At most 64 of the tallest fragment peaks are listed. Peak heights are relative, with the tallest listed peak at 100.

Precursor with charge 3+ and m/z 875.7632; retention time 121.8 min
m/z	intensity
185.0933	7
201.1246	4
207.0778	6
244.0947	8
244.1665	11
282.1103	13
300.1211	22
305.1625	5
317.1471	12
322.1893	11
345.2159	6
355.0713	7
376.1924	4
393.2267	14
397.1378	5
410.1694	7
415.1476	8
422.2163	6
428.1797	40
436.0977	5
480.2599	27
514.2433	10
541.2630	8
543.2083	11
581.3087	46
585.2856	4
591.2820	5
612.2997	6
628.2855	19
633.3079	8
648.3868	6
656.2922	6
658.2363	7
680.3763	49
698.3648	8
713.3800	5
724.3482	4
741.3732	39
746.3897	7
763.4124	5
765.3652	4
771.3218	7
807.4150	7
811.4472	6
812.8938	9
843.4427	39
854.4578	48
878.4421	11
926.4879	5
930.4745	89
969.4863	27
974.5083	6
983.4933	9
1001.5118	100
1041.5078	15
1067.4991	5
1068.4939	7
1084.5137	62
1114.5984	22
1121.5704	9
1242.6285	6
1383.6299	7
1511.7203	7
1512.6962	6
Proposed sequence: [Carbamyl]-YIGHNIIDDPSDQLASYVTSAFR
Certainty: fair, 80%
Interpreted peaks: int(PS) at 185.0933, int(VT) at 201.1246, b1 at 207.0778, int(DQ) at 244.0947, int(DPS-H2O) at 282.1103, int(DPS) at 300.1211, y2-NH3 at 305.1625, y2 at 322.1893, y3 at 393.2267, int(DDPS) at 415.1476, int(IGHN) at 422.2163, int(PSDQ) at 428.1797, y4 at 480.2599, b4 at 514.2433, int(PSDQL) at 541.2630, y5 at 581.3087, b10++ at 591.2820, int(PSDQLA) at 612.2997, b5 at 628.2855, y6 at 680.3763, a6 at 713.3800, b6-NH3 at 724.3482, b6 at 741.3732, b14++ at 812.8938, y7 at 843.4427, b7 at 854.4578, y8 at 930.4745, b8 at 969.4863, y9-H2O at 983.4933, y9 at 1001.5118, b9 at 1084.5137, y10 at 1114.5984, b12 at 1383.6299

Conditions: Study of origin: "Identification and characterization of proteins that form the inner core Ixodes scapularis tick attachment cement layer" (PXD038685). Species in the dataset: Ixodes scapularis and Oryctolagus cuniculus. Recorded for this sample: extract: urea protein extract, trypsin digest. Protein cleavage by trypsin. The data come from Q Exactive HF.